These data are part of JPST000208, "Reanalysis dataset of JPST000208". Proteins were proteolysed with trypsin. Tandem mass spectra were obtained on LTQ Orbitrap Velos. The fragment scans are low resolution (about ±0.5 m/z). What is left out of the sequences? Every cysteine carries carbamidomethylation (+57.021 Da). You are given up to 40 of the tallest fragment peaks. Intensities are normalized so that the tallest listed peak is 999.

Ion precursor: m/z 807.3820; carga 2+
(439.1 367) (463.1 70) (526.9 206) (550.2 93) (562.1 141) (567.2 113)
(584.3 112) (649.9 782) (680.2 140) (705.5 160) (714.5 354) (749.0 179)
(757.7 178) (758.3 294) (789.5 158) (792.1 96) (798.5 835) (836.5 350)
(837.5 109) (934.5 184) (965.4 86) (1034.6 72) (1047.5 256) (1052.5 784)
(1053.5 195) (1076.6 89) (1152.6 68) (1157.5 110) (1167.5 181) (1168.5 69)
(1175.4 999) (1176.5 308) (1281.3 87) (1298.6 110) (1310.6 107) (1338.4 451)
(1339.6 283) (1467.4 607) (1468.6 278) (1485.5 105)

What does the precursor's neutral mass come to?
Mass (neutral) 1612.749 Da, computed as (m/z − 1.00728) × 2.

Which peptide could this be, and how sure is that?
VSEMDSERLQYEK
ID confidence: 99%

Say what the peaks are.
y_3+ (439.1), y_8++ (526.9), y_4-NH3+ (550.2), b_5+ (562.1), y_4+ (567.2), y_9++ (584.3), y_10++ (649.9), y_5+ (680.2), y_11++ (714.5), y_12++ (758.3), prec-H2O++ (798.5), y_6+ (836.5), y_6+ isotope (837.5), b_8+ (934.5), y_7+ (965.4), y_8-H2O+ (1034.6), b_9+ (1047.5), y_8+ (1052.5), y_8+ isotope (1053.5), b_10-H2O+ (1157.5), y_9+ (1167.5), y_9+ isotope (1168.5), b_10+ (1175.4), b_10+ isotope (1176.5), y_10+ (1298.6), a_11+ (1310.6), b_11+ (1338.4), b_11+ isotope (1339.6), b_12+ (1467.4), b_12+ isotope (1468.6)

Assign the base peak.
That peak, m/z 1175.4, is b_10+: the first 10 residues (VSEMDSERLQ), charge 1+.

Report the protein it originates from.
Liprin-beta-1 (PPFIBP1, Q86W92), residues 214 to 226.

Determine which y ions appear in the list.
y3, y4, y5, y6, y7, y8, y9, y10, y11 and y12.

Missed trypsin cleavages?
1, after R8.